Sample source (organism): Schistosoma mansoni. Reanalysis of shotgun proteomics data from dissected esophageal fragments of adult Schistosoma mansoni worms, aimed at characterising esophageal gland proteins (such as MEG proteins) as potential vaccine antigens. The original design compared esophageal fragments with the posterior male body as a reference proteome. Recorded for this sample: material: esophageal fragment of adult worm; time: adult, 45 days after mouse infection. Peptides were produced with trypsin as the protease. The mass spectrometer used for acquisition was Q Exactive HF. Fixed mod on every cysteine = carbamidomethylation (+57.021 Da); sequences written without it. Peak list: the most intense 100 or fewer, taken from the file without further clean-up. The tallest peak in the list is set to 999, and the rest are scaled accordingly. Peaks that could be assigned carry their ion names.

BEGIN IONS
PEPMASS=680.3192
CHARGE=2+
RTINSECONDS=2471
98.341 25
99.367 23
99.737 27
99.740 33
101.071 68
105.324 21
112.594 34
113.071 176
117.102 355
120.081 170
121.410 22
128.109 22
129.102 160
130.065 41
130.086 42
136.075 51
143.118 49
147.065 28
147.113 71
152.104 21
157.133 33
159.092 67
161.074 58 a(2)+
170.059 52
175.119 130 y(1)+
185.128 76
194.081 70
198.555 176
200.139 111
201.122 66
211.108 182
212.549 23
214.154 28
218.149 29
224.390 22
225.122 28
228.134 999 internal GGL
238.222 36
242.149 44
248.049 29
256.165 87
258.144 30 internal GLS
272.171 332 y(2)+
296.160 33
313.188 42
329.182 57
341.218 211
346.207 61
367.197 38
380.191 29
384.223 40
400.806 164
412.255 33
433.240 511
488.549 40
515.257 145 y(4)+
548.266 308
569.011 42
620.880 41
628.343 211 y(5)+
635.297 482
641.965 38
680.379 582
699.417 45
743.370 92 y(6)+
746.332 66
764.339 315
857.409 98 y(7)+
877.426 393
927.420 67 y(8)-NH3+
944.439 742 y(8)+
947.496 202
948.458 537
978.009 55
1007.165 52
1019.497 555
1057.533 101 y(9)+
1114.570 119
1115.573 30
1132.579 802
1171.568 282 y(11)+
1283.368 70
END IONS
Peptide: GMGGLSNDLNEPR
Chance of being right: 0.99
Calculated mass: 1358.6249 Da; Precursor mass error: -0.7 ppm; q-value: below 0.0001; Protein match: Coatomer subunit delta (A0A5K4F7M2); Measured neutral mass: 1358.624 Da